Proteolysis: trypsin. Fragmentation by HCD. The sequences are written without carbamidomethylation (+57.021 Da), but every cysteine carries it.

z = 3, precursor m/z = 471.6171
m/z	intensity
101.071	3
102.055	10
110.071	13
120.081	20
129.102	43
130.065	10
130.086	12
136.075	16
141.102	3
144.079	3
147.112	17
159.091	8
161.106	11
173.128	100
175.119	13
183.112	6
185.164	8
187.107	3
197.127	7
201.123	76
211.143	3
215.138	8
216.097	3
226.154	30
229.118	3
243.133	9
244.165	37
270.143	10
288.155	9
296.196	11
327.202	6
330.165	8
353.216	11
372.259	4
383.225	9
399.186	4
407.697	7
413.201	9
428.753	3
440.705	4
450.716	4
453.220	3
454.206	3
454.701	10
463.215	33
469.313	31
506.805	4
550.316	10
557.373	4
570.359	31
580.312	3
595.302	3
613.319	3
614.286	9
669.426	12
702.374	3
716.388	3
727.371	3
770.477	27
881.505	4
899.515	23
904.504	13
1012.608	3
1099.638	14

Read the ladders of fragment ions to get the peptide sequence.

Precursor neutral mass is 1411.829 Da (m/z 471.6171, charge state 3+).

y ladder, starting at 19.018 for water plus a proton, read from the C-terminus:
y1 147.112: +128.094 = K
y2 244.165: +97.053 = P
y3 372.259: +128.094 = K
y4 469.313: +97.054 = P
y5 570.359: +101.046 = T
y6 669.426: +99.067 = V
y7 770.477: +101.051 = T
y8 899.515: +129.038 = E
y9 1012.608: +113.093 = L/I
y10 1099.638: +87.030 = S
From the end of the y ladder to the whole peptide (MH+): 313.20 = a gap that this step does not resolve

Partial sequence: [313.20 Da]SLETVTPKPK. Any L could be I.

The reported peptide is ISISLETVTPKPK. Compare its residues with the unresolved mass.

ISI weighs 313.200, for the gap of 313.20.
Whole peptide: calculated 1411.829 Da, measured 1411.829.

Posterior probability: 99%
Explained peaks: 173.128 [a2], 201.123 [b2], 129.102 [y1-H2O], 244.165 [y2], 469.313 [y4], 570.359 [y5], 226.154 [y2-H2O], 770.477 [y7], 899.515 [y8], 147.112 [y1], 1099.638 [y10], 669.426 [y6], 130.086 [y1-NH3], 296.196 [b3-H2O], 102.055 [imm(E)], 270.143 [internal-SIS-H2O], 550.316 [y10++], 243.133 [internal-LE], 288.155 [internal-SIS], 383.225 [b4-H2O], 215.138 [internal-LE-CO], 330.165 [internal-SLE], 327.202 [internal-TPK], 183.112 [b2-H2O], 881.505 [y8-H2O], 372.259 [y3], 506.805 [y9++], 1012.608 [y9]